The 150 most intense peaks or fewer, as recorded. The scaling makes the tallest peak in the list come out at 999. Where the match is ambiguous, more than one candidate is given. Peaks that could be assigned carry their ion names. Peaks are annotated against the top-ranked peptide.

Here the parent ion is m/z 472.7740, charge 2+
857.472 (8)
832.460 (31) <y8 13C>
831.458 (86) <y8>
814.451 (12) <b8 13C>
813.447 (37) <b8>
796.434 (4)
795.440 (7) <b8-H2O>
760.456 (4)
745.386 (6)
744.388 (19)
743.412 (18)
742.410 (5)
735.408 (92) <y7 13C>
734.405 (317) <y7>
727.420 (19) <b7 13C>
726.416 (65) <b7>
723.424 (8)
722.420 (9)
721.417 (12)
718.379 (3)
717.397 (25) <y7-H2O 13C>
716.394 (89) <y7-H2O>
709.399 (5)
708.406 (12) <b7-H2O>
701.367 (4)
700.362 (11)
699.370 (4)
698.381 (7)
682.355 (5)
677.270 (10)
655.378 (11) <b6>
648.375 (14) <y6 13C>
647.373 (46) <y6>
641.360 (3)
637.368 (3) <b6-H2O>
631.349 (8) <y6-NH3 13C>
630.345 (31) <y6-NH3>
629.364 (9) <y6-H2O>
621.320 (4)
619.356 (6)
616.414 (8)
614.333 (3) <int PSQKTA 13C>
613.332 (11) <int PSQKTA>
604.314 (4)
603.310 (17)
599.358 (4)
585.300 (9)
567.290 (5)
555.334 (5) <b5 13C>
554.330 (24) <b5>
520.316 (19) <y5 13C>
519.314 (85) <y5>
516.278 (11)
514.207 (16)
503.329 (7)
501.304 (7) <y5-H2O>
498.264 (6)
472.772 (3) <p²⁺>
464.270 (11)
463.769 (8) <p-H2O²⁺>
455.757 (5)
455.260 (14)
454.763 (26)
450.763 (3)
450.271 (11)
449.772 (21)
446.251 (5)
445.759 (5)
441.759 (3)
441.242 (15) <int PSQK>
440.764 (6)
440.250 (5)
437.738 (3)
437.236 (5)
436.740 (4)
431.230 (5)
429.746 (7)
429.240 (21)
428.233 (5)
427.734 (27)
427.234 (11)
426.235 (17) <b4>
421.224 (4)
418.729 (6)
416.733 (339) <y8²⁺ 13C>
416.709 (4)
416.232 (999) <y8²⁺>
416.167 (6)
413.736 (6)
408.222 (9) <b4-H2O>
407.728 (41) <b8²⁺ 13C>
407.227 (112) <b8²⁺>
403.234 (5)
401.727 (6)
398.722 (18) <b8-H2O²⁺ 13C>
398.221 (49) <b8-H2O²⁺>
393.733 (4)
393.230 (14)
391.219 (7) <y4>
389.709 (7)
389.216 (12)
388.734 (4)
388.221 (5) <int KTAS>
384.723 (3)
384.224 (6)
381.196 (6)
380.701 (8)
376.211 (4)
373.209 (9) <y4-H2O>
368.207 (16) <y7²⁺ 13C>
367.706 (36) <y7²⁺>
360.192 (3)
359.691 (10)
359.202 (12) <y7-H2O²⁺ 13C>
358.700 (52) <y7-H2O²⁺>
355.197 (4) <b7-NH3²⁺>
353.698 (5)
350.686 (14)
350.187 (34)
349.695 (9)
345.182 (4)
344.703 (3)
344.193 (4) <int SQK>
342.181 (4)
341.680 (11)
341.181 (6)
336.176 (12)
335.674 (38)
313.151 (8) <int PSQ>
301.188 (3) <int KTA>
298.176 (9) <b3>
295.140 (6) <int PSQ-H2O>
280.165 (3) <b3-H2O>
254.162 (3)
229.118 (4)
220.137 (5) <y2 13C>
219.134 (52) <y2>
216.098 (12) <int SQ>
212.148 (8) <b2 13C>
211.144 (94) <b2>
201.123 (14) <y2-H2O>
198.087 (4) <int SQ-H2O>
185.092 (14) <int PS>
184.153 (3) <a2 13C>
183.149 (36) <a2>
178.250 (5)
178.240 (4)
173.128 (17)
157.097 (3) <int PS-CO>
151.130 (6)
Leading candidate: LPSQKTASL
Conf.: 0.99
Chemical formula: C41H73N11O14
Calculated monoisotopic mass: 943.5338 Da
Bonds covered: 8 of 8
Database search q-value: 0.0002
Protein: Ribosomal RNA processing protein 1 homolog B (RRP1B, Q14684)
Position in protein: 585-593
Observed mass: 943.533 Da
Residues whose order the peaks leave open: none

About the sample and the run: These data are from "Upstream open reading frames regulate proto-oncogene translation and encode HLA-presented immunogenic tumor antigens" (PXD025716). Derived from Homo sapiens. Experimental condition: material: CD34-enriched hematopoietic progenitor cells from mobilized blood; clinical group: benign (no hematological malignancy); extract: HLA class I peptides (W6/32 immunoaffinity); method: nano-LC-MS/MS, Orbitrap Fusion Lumos, CID, positive. No enzymatic digestion preceded the measurement of these peptides. The fragments were produced by CID.